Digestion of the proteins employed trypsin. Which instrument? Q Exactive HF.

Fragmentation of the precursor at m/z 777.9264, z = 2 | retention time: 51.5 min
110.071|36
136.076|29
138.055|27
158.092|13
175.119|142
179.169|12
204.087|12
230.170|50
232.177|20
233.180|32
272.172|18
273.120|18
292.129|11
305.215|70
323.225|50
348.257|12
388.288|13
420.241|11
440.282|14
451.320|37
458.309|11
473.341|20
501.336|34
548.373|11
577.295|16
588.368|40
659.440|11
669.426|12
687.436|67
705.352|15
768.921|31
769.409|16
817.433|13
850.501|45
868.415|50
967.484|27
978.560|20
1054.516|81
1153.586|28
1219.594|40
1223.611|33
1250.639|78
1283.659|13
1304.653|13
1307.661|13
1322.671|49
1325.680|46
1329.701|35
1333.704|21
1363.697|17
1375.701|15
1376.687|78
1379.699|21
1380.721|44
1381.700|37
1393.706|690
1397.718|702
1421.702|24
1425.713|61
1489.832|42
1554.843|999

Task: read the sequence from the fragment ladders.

With a charge of 2+, the precursor at m/z 777.9264 amounts to 1553.838 Da as a neutral molecule.

Stepping through the y ions from the C-terminus, beginning from water plus a proton (19.018):
y1 175.119: +156.101 = R
y ion 577.295: +402.176 = an unread stretch
y ion 705.352: +128.057 = Q
y ion 868.415: +163.063 = Y
y ion 967.484: +99.069 = V
y ion 1054.516: +87.032 = S
y ion 1153.586: +99.070 = V
Going from the last y ion to the whole peptide (MH+): 401.26 = P with the terminal +304.21

b series, N-terminal end first, starting from the mass of a proton (1.007):
b2 501.336: +500.329 = tentatively P + V, after taking off the terminal +304.21, order unknown
b3 588.368: +87.032 = S
b4 687.436: +99.068 = V
b5 850.501: +163.065 = Y
b6 978.560: +128.059 = Q
b ion 1380.721: +402.161 = an unread stretch
End of the b ladder to MH+ - H2O: 156.11 = R

Combined: [+304.2071]-PVSVYQ<gap 402.161>R. These steps give only the mass of each gap.

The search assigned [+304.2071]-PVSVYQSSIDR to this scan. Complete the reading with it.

402.161 = SSID (calculated 402.175)
Total: 1553.837 Da calculated, 1553.838 Da from the precursor.

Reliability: 99%
Matched peaks:
  136.076 immonium Y
  158.092 y_1-NH3
  175.119 y_1
  273.120 y_2-NH3
  305.215 whole tag
  473.341 a_2
  501.336 b_2
  577.295 y_5
  588.368 b_3
  659.440 a_4
  669.426 b_4-H2O
  687.436 b_4
  705.352 y_6
  768.921 prec-H2O²⁺
  769.409 prec-NH3²⁺
  850.501 b_5
  868.415 y_7
  967.484 y_8
  978.560 b_6
  1054.516 y_9
  1153.586 y_10
  1363.697 b_10-NH3
  1380.721 b_10
  1554.843 prec